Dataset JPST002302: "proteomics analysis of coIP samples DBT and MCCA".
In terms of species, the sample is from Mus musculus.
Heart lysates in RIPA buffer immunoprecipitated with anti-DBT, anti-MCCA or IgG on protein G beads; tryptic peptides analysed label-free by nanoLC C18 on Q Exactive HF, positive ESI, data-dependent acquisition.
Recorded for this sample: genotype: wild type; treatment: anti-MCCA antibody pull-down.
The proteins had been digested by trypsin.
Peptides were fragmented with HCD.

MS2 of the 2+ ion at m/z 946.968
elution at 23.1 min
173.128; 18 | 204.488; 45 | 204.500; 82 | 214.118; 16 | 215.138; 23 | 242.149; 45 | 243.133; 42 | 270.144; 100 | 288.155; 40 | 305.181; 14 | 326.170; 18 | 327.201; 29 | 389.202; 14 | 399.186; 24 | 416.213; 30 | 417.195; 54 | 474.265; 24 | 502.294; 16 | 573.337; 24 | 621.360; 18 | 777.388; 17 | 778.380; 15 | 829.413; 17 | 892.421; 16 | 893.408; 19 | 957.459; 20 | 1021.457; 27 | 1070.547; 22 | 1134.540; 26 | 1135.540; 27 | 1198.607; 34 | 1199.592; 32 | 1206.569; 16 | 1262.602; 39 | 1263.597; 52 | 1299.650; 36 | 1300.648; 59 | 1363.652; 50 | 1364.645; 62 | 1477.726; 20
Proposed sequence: SSIQ[+0.9840]ITGALEDQM[+15.9949]NQLK
Probability correct: 0.85
Runners-up: SSIQITGALEDQM[+15.9949]NQLK with an M+1 precursor, probability 0.05
Chemical formula: C78H133N21O31S | Theoretical neutral mass: 1891.9197 Da | Intensity explained: 56% | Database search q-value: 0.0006 | From protein: Alpha-actinin-2 (Actn2, Q9JI91) | Species: Mus musculus | Precursor neutral mass: 1891.921 Da | Order not fixed by the main ion series: S1-I3, G7-A8, Q12-M13, N14-K17
Fragment ions, assuming the first:
m/z 502.294: y(4)
m/z 777.388: y(6)
m/z 892.421: y(7)
m/z 1021.457: y(8)
m/z 1134.540: y(9)
m/z 1262.602: y(11)
m/z 1363.652: y(12)
m/z 288.155: b(3)
m/z 417.195: b(4)
m/z 957.459: y(8)-CH4SO
m/z 1070.547: y(9)-CH4SO
m/z 1198.607: y(11)-CH4SO
m/z 1299.650: y(12)-CH4SO
m/z 270.144: b(3)-H2O
m/z 399.186: b(4)-H2O
m/z 389.202: a(4)
m/z 242.149: int(GAL)
m/z 1135.540: y(9) M+1
m/z 1263.597: y(11) M+1
m/z 1364.645: y(12) M+1